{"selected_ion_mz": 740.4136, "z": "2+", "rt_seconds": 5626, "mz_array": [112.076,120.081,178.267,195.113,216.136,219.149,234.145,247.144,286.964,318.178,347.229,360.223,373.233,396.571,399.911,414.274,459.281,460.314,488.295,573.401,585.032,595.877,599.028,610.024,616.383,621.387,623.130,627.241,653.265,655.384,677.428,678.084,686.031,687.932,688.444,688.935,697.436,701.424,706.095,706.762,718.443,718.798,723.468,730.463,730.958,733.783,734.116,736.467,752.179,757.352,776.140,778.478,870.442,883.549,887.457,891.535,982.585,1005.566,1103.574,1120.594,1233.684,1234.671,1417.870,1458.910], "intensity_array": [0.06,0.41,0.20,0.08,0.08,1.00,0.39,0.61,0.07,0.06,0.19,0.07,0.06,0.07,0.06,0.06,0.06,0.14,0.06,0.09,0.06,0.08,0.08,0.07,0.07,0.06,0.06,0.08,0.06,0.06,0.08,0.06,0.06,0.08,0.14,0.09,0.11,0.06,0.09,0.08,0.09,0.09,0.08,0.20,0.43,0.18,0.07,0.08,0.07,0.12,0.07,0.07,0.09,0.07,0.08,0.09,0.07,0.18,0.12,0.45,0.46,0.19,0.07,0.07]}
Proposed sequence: FVIDNNGFILISK
Match probability: 99%
Alternatives: none in contention
PTMs: none
Formula: C70H110N16O19
Calculated mass: 1478.8133 Da
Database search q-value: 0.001
From protein: Voltage-dependent calcium channel subunit alpha-2/delta-4 (CACNA2D4, Q7Z3S7)
Position in protein: 891-903
Observed mass: 1478.813 Da
Labelled peaks: 120.081 Imm-F; 216.136 y2-H2O; 219.149 a2; 234.145 y2; 247.144 b2; 318.178 int. GFI; 347.229 y3; 360.223 b3; 460.314 y4; 573.401 y5; 891.535 y8; 1005.566 y9; 1103.574 y10-NH3; 1120.594 y10; 1233.684 y11

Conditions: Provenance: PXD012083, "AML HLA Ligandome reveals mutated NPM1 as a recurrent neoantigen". This sample is of Homo sapiens origin. The sample: clinical group: acute myeloid leukemia; extract: HLA-bound peptides (immunoprecipitation). Protease: none. Fragmentation mode: HCD.